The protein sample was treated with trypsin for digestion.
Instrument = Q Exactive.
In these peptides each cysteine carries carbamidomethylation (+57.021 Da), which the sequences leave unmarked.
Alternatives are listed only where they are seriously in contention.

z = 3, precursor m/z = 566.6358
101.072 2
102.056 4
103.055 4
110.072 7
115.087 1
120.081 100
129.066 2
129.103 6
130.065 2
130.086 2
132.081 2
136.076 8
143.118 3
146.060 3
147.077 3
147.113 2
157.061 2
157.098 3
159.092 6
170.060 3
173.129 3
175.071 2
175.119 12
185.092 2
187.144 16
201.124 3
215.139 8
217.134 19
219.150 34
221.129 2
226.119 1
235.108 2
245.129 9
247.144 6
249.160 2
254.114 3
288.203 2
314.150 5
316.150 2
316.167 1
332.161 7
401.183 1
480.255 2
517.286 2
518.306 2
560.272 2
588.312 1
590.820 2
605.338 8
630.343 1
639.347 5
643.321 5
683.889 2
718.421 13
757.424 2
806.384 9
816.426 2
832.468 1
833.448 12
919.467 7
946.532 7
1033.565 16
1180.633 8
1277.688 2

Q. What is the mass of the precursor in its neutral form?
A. 1696.886 Da; that is (m/z − 1.00728) times 3.

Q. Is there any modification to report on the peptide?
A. No, none to report.

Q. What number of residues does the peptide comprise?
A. Residue count: 15.

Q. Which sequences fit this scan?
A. FVSSPFSLDLSNTKR, 0.99

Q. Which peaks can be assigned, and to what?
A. 120.081 -> imm F | 219.150 -> a2 | 217.134 -> internal PF-28 | 1033.565 -> y9 | 718.421 -> y6 | 175.119 -> y1 | 833.448 -> y7 | 245.129 -> internal PF | 605.338 -> y5 | 1180.633 -> y10 | 332.161 -> internal SPF | 946.532 -> y8 | 247.144 -> b2 | 639.347 -> y11^2 | 314.150 -> internal SPF-18 | 173.129 -> internal SL-28 | 201.124 -> internal SL | 147.077 -> internal SS-28 | 157.098 -> internal SP-28 | 560.272 -> internal PFSLD | 590.820 -> y10^2 | 518.306 -> y4 | 185.092 -> internal SP | 1277.688 -> y11 | 235.108 -> internal FS | 175.071 -> internal SS | 517.286 -> y9^2 | 316.150 -> internal SLD | 157.061 -> internal SS-18 | 816.426 -> y7-17 | 630.343 -> y11-18^2 | 316.167 -> b3-18 | 588.312 -> y5-17

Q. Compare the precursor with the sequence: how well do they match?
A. That is an error of +4.2 ppm, since the calculated m/z is 566.6334.

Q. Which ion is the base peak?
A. At m/z 120.081 the ion is imm F, which denotes the immonium ion of phenylalanine.